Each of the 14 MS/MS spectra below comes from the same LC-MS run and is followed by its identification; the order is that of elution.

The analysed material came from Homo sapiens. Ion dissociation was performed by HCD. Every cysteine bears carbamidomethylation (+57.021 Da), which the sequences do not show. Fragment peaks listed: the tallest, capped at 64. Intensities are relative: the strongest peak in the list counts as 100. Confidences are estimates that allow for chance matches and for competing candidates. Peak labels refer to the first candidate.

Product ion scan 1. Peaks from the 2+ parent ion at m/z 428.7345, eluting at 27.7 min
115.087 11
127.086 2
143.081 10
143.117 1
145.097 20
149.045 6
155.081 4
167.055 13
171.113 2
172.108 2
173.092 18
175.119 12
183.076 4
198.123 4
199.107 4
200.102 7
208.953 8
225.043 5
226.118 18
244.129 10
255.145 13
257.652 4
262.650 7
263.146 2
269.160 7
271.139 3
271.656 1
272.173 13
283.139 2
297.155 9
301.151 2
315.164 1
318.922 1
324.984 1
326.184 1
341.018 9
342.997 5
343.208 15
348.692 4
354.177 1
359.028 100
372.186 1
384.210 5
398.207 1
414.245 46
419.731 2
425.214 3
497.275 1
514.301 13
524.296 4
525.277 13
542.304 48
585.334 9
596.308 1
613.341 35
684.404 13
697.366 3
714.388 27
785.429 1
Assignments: 175.119 is y1 +R, 272.173 is y2 +P, 343.208 is y3 +A, 414.245 is y4 +A, 542.304 is y5 +Q, 271.656 is y5^2, 613.341 is y6 +A, 714.388 is y7 +T, 785.429 is y8 +A, 143.081 is b2 +AA, 244.129 is b3 +T, 315.164 is b4 +A, 255.145 is y2-17, 326.184 is y3-17, 525.277 is y5-17, 263.146 is y5-17^2, 697.366 is y7-17, 348.692 is y7-18^2, 384.210 is y8-18^2, 226.118 is b3-18, 297.155 is b4-18, 425.214 is b5-18, 115.087 is a2, 419.731 is precursor-18^2, 145.097 is internal-AT-28, 155.081 is internal-AT-18, 172.108 is internal-AQ-28, 173.092 is internal-AT, 200.102 is internal-AQ, 271.139 is internal-AQA, 283.139 is internal-TAQ-18, 301.151 is internal-TAQ, 372.186 is internal-ATAQ
Candidate: AATAQAAPR
Assignment confidence: 99%
PTMs: none
Monoisotopic mass: 855.4563 Da
Bond coverage: 8 of 8
Protein's organism: Homo sapiens

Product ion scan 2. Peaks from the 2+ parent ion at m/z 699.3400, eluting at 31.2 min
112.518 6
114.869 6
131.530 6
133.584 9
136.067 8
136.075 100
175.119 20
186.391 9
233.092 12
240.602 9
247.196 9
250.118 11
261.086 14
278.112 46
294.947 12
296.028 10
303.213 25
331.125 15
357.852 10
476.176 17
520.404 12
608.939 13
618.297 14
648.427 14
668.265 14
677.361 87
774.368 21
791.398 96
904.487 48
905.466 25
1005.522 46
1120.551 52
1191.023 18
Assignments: 175.119 is y1 +R, 303.213 is y2 +K, 677.361 is y6, 791.398 is y7 +N, 904.487 is y8 +L, 1005.522 is y9 +T, 1120.551 is y10 +D, 278.112 is b2 +YN, 774.368 is y7-17, 261.086 is b2-17, 476.176 is b4-18, 250.118 is a2, 331.125 is internal-NDT, 136.075 is immonium Y
Candidate: YNDTLNGSTEKR
Assignment confidence: 99%
PTMs: none
Monoisotopic mass: 1396.6583 Da
Bond coverage: 7 of 11
Protein's organism: Homo sapiens

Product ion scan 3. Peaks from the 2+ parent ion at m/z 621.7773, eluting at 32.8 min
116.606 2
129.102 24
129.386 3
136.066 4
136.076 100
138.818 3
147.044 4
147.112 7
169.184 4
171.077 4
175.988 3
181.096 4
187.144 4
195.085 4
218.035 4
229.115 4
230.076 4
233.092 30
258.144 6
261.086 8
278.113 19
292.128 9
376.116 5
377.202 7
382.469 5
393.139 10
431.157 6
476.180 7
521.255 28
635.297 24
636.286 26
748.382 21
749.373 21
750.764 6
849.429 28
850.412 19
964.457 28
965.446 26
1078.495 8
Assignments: 147.112 is y1 +K, 377.202 is y3 +TE, 521.255 is y5 +GS, 636.286 is y6 +N[Deamidated], 749.373 is y7 +L, 850.412 is y8 +T, 965.446 is y9 +D, 278.113 is b2 +YN, 393.139 is b3 +D, 129.102 is y1-18, 258.144 is y2-18, 261.086 is b2-17, 376.116 is b3-17, 476.180 is b4-18, 230.076 is internal-ND, 136.076 is immonium Y
Candidate: YNDTLN[Deamidated]GSTEK
Assignment confidence: 95%
PTMs: deamidation on N6
Monoisotopic mass: 1241.5412 Da
Bond coverage: 7 of 10
Protein's organism: Homo sapiens

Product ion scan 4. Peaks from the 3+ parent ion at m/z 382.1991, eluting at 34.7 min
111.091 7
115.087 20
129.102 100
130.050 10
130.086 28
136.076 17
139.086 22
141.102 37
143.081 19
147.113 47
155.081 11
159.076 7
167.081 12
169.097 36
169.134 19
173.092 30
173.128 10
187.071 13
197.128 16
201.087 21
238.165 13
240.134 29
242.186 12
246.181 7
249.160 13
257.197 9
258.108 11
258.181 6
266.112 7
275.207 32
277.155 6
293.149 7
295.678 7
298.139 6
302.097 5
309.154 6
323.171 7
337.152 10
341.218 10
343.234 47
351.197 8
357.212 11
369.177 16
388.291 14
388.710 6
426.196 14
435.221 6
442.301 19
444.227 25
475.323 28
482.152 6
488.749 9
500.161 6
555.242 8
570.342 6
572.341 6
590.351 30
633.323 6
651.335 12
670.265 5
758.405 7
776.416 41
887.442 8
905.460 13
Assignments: 147.113 is y1 +K, 275.207 is y2 +K, 388.291 is y3 +L, 475.323 is y4 +S, 238.165 is y4^2, 590.351 is y5 +D, 295.678 is y5^2, 776.416 is y7 +GE, 388.710 is y7^2, 905.460 is y8 +E, 488.749 is y9^2 +A, 169.097 is b2 +PA, 240.134 is b3 +A, 369.177 is b4 +E, 426.196 is b5 +G, 555.242 is b6 +E, 670.265 is b7 +D, 129.102 is y1-18, 130.086 is y1-17, 257.197 is y2-18, 258.181 is y2-17, 572.341 is y5-18, 351.197 is y6-18^2, 758.405 is y7-18, 887.442 is y8-18, 444.227 is y8-18^2, 141.102 is a2, 115.087 is internal-AA-28, 143.081 is internal-AA, 159.076 is internal-EG-28, 173.092 is internal-AE-28, 187.071 is internal-EG, 201.087 is internal-AE, 242.186 is internal-LK, 258.108 is internal-AEG, 302.097 is internal-GED
Candidate: PAAEGEDSLKK
Assignment confidence: 99%
PTMs: none
Monoisotopic mass: 1143.5772 Da
Bond coverage: 9 of 10
Protein's organism: Homo sapiens

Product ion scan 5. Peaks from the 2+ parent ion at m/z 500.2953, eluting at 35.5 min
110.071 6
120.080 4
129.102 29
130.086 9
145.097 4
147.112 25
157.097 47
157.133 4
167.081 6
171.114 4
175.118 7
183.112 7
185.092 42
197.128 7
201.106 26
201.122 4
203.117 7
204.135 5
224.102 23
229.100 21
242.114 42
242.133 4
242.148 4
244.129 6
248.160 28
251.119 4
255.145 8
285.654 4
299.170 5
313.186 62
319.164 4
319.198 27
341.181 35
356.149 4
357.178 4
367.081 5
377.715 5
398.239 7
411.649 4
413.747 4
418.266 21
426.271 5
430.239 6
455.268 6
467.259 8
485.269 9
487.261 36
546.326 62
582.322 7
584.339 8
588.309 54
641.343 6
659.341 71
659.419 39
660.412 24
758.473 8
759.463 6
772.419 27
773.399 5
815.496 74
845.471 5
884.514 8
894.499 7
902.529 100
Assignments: 147.112 is y1 +K, 248.160 is y2 +T, 319.198 is y3 +A, 418.266 is y4 +V, 546.326 is y6 +GA, 758.473 is y8 +VL, 815.496 is y9 +G, 902.529 is y10 +S, 185.092 is b2 +PS, 242.114 is b3 +G, 341.181 is b4 +V, 582.322 is b7 +LGA, 129.102 is y1-18, 130.086 is y1-17, 884.514 is y10-18, 167.081 is b2-18, 224.102 is b3-18, 157.097 is a2, 313.186 is a4, 171.114 is internal-LG, 242.148 is internal-LGA, 244.129 is internal-SGV, 299.170 is internal-GAVA
Candidate: PSGVLGAVATK
Assignment confidence: 99%
PTMs: none
Monoisotopic mass: 998.5760 Da
Bond coverage: 9 of 10
Protein's organism: Homo sapiens

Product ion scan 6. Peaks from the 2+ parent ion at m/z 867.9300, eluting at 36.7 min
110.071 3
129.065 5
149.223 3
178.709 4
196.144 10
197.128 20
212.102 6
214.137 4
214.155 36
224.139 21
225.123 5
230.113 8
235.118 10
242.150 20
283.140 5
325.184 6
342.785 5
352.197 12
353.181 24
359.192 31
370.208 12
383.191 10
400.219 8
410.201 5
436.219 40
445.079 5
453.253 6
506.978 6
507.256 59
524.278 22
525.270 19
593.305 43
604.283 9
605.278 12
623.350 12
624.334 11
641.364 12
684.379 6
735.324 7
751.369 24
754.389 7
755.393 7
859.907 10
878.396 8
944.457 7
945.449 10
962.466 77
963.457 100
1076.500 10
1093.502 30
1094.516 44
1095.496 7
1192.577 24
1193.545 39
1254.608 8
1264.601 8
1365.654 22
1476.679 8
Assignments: 359.192 is y4, 593.305 is y6 +PH, 751.369 is y8 +GT, 963.457 is y10 +PN[Deamidated], 1193.545 is y12 +VM, 1264.601 is y13 +A, 1365.654 is y14 +T, 242.150 is b2 +QI, 370.208 is b3 +Q, 641.364 is b6 +TAV, 945.449 is y10-18, 1476.679 is y15-17, 224.139 is b2-18, 225.123 is b2-17, 352.197 is b3-18, 353.181 is b3-17, 453.253 is b4-18, 524.278 is b5-18, 525.270 is b5-17, 623.350 is b6-18, 624.334 is b6-17, 754.389 is b7-18, 214.155 is a2, 212.102 is internal-QT-18, 230.113 is internal-QT, 235.118 is internal-PH, 400.219 is internal-QTAV, 110.071 is immonium H
Candidate: QIQTAVMPN[Deamidated]GTPHPTAA
Assignment confidence: 95%
PTMs: deamidation on N9
Monoisotopic mass: 1733.8407 Da
Bond coverage: 9 of 16
Protein's organism: Homo sapiens

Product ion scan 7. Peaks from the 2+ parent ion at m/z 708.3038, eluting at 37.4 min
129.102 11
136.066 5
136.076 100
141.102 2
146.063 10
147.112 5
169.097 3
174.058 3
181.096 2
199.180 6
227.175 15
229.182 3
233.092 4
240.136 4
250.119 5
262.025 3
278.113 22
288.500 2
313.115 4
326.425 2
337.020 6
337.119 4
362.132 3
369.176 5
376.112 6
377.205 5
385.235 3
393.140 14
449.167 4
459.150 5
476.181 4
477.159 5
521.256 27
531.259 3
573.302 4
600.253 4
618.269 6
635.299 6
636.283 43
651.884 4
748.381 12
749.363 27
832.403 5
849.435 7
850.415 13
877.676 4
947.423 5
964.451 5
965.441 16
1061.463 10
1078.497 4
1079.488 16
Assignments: 147.112 is y1 +K, 377.205 is y3 +TE, 521.256 is y5 +GS, 635.299 is y6 +N, 748.381 is y7 +L, 849.435 is y8 +T, 964.451 is y9 +D, 1078.497 is y10 +N, 129.102 is y1-18, 618.269 is y6-17, 832.403 is y8-17, 947.423 is y9-17, 1061.463 is y10-17, 393.140 is internal-YND, 136.076 is immonium Y
Candidate: [Carbamyl]-MYNDTLNGSTEK
Assignment confidence: 90%
PTMs: carbamylation on the N-terminus
Monoisotopic mass: 1414.6035 Da
Bond coverage: 8 of 11
Protein's organism: Homo sapiens

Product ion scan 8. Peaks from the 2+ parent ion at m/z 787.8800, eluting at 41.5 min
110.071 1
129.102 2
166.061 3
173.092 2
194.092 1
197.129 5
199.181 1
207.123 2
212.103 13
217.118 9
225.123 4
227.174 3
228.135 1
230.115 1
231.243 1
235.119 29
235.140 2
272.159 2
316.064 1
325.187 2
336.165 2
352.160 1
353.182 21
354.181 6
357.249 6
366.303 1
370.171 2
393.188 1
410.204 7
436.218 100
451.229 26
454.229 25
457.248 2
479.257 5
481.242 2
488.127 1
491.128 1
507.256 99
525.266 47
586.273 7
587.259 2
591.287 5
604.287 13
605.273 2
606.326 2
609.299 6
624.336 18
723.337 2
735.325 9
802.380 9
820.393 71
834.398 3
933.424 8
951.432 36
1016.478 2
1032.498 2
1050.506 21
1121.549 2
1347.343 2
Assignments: 217.118 is y2 +PT, 354.181 is y3 +H, 451.229 is y4 +P, 609.299 is y6 +GT, 723.337 is y7 +N, 820.393 is y8 +P, 951.432 is y9 +M, 1050.506 is y10 +V, 1121.549 is y11 +A, 225.123 is b2 +[Gln->pyro-Glu]-QI, 353.182 is b3 +Q, 454.229 is b4 +T, 525.266 is b5 +A, 624.336 is b6 +V, 336.165 is y3-18, 591.287 is y6-18, 802.380 is y8-18, 933.424 is y9-18, 1032.498 is y10-18, 436.218 is b4-18, 507.256 is b5-18, 606.326 is b6-18, 197.129 is a2, 325.187 is a3, 173.092 is internal-TA, 207.123 is internal-PH-28, 212.103 is internal-PN, 230.115 is internal-QT, 235.119 is internal-PH, 272.159 is internal-TAV, 370.171 is internal-PNGT, 393.188 is internal-GTPH, 604.287 is internal-PNGTPH, 110.071 is immonium H
Candidate: [Gln->pyro-Glu]-QIQTAVMPNGTPHPT
Assignment confidence: 90%
PTMs: cyclisation to pyroglutamate on the N-terminus
Monoisotopic mass: 1573.7559 Da
Bond coverage: 11 of 14
Protein's organism: Homo sapiens

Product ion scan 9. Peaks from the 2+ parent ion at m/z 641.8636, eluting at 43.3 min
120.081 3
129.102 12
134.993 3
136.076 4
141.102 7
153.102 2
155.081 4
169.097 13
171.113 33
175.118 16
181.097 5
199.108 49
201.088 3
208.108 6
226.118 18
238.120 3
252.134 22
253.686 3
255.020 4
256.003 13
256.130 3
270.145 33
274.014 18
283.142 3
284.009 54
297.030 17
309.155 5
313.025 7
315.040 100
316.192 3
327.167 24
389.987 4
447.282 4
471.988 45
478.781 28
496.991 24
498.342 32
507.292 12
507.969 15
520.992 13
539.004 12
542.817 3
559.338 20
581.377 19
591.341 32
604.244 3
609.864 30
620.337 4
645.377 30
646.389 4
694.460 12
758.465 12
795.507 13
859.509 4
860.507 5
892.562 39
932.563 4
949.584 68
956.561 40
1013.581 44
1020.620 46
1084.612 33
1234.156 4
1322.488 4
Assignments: 175.118 is y1 +R, 498.342 is y4 +PLI, 645.377 is y5 +M[Oxidation], 758.465 is y6 +I, 859.509 is y7 +T, 956.561 is y8 +P, 478.781 is y8^2, 1013.581 is y9 +G, 507.292 is y9^2, 1084.612 is y10 +A, 542.817 is y10^2, 591.341 is y11^2 +P, 199.108 is b2 +TP, 270.145 is b3 +A, 327.167 is b4 +G, 581.377 is y5-64, 694.460 is y6-64, 795.507 is y7-64, 892.562 is y8-64, 949.584 is y9-64, 1020.620 is y10-64, 559.338 is y11-64^2, 181.097 is b2-18, 252.134 is b3-18, 309.155 is b4-18, 620.337 is b7-18, 171.113 is a2, 609.864 is precursor-64^2, 141.102 is internal-PA-28, 155.081 is internal-GP, 169.097 is internal-PA, 226.118 is internal-PAG, 238.120 is internal-GPT-18, 256.130 is internal-GPT, 860.507 is y7 13C
Candidate: TPAGPTIM[Oxidation]PLIR
Assignment confidence: 99%
PTMs: oxidation on M8
Monoisotopic mass: 1281.7115 Da
Bond coverage: 9 of 11
Protein's organism: Homo sapiens

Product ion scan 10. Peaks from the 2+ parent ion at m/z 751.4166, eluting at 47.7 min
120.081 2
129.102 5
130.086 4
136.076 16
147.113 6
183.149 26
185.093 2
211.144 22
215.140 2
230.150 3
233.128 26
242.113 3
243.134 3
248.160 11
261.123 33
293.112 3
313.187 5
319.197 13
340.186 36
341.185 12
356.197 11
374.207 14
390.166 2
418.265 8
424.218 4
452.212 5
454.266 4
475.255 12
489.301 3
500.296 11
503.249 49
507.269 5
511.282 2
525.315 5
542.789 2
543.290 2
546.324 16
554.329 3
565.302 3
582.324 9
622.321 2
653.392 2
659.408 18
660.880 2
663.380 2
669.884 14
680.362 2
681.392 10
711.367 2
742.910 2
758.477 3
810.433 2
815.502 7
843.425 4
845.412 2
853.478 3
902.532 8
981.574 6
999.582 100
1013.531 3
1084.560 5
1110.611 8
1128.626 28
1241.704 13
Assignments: 147.113 is y1 +K, 248.160 is y2 +T, 319.197 is y3 +A, 418.265 is y4 +V, 489.301 is y5 +A, 546.324 is y6 +G, 659.408 is y7 +L, 758.477 is y8 +V, 815.502 is y9 +G, 902.532 is y10 +S, 999.582 is y11 +P, 500.296 is y11^2, 1128.626 is y12 +E, 1241.704 is y13 +I, 669.884 is y14^2 +P, 261.123 is b2 +YP, 374.207 is b3 +I, 503.249 is b4 +E, 843.425 is b8, 1013.531 is b10 +LG, 1084.560 is b11 +A, 129.102 is y1-18, 130.086 is y1-17, 230.150 is y2-18, 981.574 is y11-18, 1110.611 is y12-18, 660.880 is y14-18^2, 356.197 is b3-18, 233.128 is a2, 475.255 is a4, 183.149 is internal-PI-28, 185.093 is internal-PS, 211.144 is internal-PI, 215.140 is internal-IE-28, 242.113 is internal-PSG, 243.134 is internal-IE, 340.186 is internal-PIE, 454.266 is internal-PSGVL, 136.076 is immonium Y
Candidate: YPIEPSGVLGAVATK
Assignment confidence: 99%
PTMs: none
Monoisotopic mass: 1500.8188 Da
Bond coverage: 14 of 14
Protein's organism: Homo sapiens

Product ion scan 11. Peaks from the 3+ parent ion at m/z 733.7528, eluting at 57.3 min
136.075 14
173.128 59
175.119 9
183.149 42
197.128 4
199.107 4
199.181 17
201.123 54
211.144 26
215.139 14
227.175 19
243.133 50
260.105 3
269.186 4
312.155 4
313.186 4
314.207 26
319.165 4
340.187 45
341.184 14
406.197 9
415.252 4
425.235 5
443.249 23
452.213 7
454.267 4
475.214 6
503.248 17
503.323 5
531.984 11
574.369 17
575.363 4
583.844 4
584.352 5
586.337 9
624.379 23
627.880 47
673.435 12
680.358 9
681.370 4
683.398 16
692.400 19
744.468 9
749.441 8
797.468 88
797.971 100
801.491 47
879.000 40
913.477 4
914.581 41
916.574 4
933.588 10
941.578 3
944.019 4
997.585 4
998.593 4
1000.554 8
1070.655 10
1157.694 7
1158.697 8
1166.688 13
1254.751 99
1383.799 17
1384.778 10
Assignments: 175.119 is y1 +R, 574.369 is y5, 673.435 is y6 +V, 744.468 is y7 +A, 801.491 is y8 +G, 914.581 is y9 +L, 1157.694 is y12 +SGV, 1254.751 is y13 +P, 627.880 is y13^2, 1383.799 is y14 +E, 692.400 is y14^2, 797.468 is y16^2 +PI, 879.000 is y17^2 +Y, 201.123 is b2 +SI, 314.207 is b3 +L, 443.249 is b4 +E, 683.398 is y14-18^2, 425.235 is b4-18, 173.128 is a2, 415.252 is a4, 183.149 is internal-PI-28, 199.181 is internal-IL-28, 211.144 is internal-PI, 215.139 is internal-LE-28, 227.175 is internal-IL, 243.133 is internal-LE, 340.187 is internal-PIE, 341.184 is internal-PSGV, 406.197 is internal-LEY, 454.267 is internal-PSGVL, 503.248 is internal-LEYP, 136.075 is immonium Y, 797.971 is y16^2 13C, 1158.697 is y12 13C
Candidate: SILEYPIEPSGVLGAVATKVR
Assignment confidence: 99%
PTMs: none
Monoisotopic mass: 2198.2311 Da
Bond coverage: 13 of 20
Protein's organism: Homo sapiens

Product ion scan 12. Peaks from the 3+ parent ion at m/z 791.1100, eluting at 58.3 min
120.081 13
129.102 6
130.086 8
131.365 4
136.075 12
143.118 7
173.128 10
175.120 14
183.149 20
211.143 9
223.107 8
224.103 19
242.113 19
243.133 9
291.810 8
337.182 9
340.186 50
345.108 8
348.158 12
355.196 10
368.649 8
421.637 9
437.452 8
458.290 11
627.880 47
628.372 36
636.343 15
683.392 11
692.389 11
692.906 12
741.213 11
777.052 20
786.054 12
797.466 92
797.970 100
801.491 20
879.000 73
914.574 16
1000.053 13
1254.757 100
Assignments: 175.120 is y1 +R, 801.491 is y8, 914.574 is y9 +L, 1254.757 is y13, 627.880 is y13^2, 692.389 is y14^2 +E, 797.466 is y16^2 +PI, 879.000 is y17^2 +Y, 1000.053 is y19^2 +LE, 683.392 is y14-18^2, 242.113 is b3-18, 355.196 is b4-18, 183.149 is internal-PI-28, 211.143 is internal-PI, 243.133 is internal-LE, 340.186 is internal-PIE, 136.075 is immonium Y, 797.970 is y16^2 13C
Candidate: ATSILEYPIEPSGVLGAVATKVR
Assignment confidence: 90%
PTMs: none
Monoisotopic mass: 2370.3159 Da
Bond coverage: 8 of 22
Protein's organism: Homo sapiens

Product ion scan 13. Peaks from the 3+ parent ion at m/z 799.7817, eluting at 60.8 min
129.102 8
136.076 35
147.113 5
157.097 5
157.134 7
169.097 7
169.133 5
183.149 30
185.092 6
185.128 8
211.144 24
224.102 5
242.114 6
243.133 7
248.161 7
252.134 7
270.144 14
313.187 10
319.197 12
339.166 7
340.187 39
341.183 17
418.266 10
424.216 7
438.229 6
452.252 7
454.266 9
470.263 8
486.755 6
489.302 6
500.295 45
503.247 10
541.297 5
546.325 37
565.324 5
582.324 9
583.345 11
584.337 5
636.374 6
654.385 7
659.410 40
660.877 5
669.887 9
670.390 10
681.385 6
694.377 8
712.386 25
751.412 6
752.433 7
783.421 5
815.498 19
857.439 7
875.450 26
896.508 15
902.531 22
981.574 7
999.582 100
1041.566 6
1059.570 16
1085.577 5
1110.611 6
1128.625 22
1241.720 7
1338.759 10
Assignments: 147.113 is y1 +K, 248.161 is y2 +T, 319.197 is y3 +A, 418.266 is y4 +V, 489.302 is y5 +A, 546.325 is y6 +G, 659.410 is y7 +L, 815.498 is y9 +GV, 902.531 is y10 +S, 999.582 is y11 +P, 500.295 is y11^2, 1128.625 is y12 +E, 1241.720 is y13 +I, 1338.759 is y14 +P, 669.887 is y14^2, 751.412 is y15^2 +Y, 185.128 is b2 +LA, 454.266 is b5 +PAT, 541.297 is b6 +S, 654.385 is b7 +I, 896.508 is b9 +LE, 1059.570 is b10 +Y, 129.102 is y1-18, 981.574 is y11-18, 1110.611 is y12-18, 660.877 is y14-18^2, 636.374 is b7-18, 1041.566 is b10-18, 157.134 is a2, 157.097 is internal-GV, 169.097 is internal-AP, 183.149 is internal-PI-28, 185.092 is internal-PS, 211.144 is internal-PI, 224.102 is internal-PSG-18, 242.114 is internal-PSG, 243.133 is internal-LE, 252.134 is internal-PAT-18, 270.144 is internal-PAT, 340.187 is internal-PIE, 341.183 is internal-APAT, 470.263 is internal-PATSI, 503.247 is internal-LEYP, 583.345 is internal-PATSIL, 136.076 is immonium Y, 670.390 is y14^2 13C
Candidate: LAPATSILEYPIEPSGVLGAVATK
Assignment confidence: 99%
PTMs: none
Monoisotopic mass: 2396.3203 Da
Bond coverage: 18 of 23
Protein's organism: Homo sapiens

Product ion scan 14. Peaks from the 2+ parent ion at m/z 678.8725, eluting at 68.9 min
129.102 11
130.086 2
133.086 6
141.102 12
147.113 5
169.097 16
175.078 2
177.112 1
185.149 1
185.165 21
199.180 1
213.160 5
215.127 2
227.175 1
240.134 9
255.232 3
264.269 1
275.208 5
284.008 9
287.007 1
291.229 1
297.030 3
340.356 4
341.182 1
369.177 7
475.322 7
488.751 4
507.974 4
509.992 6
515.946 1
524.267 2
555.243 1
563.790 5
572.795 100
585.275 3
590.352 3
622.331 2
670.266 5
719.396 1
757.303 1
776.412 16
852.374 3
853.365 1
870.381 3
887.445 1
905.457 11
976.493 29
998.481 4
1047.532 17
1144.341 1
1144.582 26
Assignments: 147.113 is y1 +K, 275.208 is y2 +K, 475.322 is y4 +SL, 590.352 is y5 +D, 719.396 is y6 +E, 776.412 is y7 +G, 905.457 is y8 +E, 976.493 is y9 +A, 488.751 is y9^2, 1047.532 is y10 +A, 524.267 is y10^2, 1144.582 is y11 +P, 572.795 is y11^2, 622.331 is y12^2 +V, 213.160 is b2 +LV, 129.102 is y1-18, 130.086 is y1-17, 887.445 is y8-18, 563.790 is y11-18^2, 185.165 is a2, 141.102 is internal-PA-28, 169.097 is internal-PA, 240.134 is internal-PAA, 369.177 is internal-PAAE, 555.243 is internal-PAAEGE
Candidate: LVPAAEGEDSLKK
Assignment confidence: 99%
PTMs: none
Monoisotopic mass: 1355.7296 Da
Bond coverage: 11 of 12
Protein's organism: Homo sapiens